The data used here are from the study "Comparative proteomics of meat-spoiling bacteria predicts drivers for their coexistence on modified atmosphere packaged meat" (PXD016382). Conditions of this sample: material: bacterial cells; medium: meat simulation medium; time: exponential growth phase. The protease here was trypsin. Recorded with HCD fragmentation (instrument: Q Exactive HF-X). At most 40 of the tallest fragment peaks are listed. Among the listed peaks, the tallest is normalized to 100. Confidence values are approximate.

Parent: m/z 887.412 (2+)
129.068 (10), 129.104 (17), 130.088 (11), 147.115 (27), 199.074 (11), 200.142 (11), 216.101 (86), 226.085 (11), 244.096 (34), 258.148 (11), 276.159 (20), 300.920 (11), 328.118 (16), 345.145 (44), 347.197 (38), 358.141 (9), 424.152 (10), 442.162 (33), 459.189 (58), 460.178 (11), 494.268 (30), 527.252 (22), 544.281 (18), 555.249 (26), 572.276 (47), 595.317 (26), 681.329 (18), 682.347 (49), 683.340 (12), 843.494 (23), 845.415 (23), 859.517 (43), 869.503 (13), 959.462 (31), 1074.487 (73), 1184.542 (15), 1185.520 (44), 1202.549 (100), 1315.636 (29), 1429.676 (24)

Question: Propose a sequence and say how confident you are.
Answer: TNENIQDNYSTFAEK, probability 99%

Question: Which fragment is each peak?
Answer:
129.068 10 n/a
129.104 17 y1-H2O
130.088 11 y1-NH3
147.115 27 y1
199.074 11 b2-NH3
200.142 11 n/a
216.101 86 b2
226.085 11 NE-H2O internal
244.096 34 NE internal
258.148 11 y2-H2O
276.159 20 y2
300.920 11 n/a
328.118 16 b3-NH3
345.145 44 b3
347.197 38 y3
358.141 9 NEN internal
424.152 10 n/a
442.162 33 b4-NH3
459.189 58 b4
460.178 11 n/a
494.268 30 y4
527.252 22 n/a
544.281 18 a5
555.249 26 b5-NH3
572.276 47 b5
595.317 26 y5
681.329 18 n/a
682.347 49 y6
683.340 12 n/a
843.494 23 n/a
845.415 23 y7
859.517 43 n/a
869.503 13 n/a
959.462 31 y8
1074.487 73 y9
1184.542 15 y10-H2O
1185.520 44 y10-NH3
1202.549 100 y10
1315.636 29 y11
1429.676 24 y12

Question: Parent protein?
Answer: Methyltransferase domain-containing protein (KII88_01660, A0AB35FXE9, Leuconostoc gelidum), residues 2 to 16 (shared; other genes: 2).